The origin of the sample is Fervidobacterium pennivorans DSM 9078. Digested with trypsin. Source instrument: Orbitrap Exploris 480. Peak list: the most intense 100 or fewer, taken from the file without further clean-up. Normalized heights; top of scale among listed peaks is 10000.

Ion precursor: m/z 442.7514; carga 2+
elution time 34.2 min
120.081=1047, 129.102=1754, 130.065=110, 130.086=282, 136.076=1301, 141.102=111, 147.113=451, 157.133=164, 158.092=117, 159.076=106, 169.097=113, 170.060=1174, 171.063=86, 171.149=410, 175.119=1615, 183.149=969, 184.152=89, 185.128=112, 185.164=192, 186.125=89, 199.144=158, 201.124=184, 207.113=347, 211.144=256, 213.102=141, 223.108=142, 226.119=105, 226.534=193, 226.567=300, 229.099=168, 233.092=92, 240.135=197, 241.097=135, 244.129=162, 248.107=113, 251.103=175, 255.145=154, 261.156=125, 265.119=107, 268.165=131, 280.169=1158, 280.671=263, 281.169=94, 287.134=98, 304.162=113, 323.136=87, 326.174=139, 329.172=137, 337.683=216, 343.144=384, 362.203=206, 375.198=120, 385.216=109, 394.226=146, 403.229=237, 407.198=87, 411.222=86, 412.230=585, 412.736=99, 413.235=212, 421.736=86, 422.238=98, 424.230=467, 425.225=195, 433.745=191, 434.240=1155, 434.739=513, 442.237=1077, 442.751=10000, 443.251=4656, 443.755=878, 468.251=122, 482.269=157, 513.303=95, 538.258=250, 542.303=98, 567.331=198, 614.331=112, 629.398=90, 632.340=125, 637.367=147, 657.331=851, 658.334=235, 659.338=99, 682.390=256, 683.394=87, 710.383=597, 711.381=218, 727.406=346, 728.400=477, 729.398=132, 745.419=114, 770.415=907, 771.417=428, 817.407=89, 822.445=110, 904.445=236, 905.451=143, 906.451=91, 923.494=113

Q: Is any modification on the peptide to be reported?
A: None to report.

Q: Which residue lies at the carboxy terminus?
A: Arginine, symbol R.

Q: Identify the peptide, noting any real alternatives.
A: PLDRVER (confidence 0.99)

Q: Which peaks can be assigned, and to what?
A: 158.092: y1-NH3 | 175.119: y1 | 183.149: a2 | 184.152: a2 M+1 | 211.144: b2 | 280.169: y4 2+ | 280.671: y4 2+ M+1 | 281.169: y4 2+ M+2 | 287.134: y2-NH3 | 304.162: y2 | 326.174: b3 | 329.172: y5-NH3 2+ | 337.683: y5 2+ | 385.216: y3-H2O | 394.226: y6 2+ | 403.229: y3 | 433.745: precursor-H2O 2+ | 434.240: precursor-NH3 2+ | 434.739: precursor-NH3 2+ M+1 | 442.751: precursor 2+ | 443.251: precursor 2+ M+1 | 443.755: precursor 2+ M+2 | 482.269: b4 | 542.303: y4-NH3 | 657.331: y5-NH3 | 658.334: y5-NH3 M+1 | 659.338: y5-NH3 M+2 | 682.390: a6 | 683.394: a6 M+1 | 710.383: b6 | 711.381: b6 M+1 | 770.415: y6-NH3 | 771.417: y6-NH3 M+1

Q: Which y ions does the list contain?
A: y1, y2, y3, y4, y5 and y6.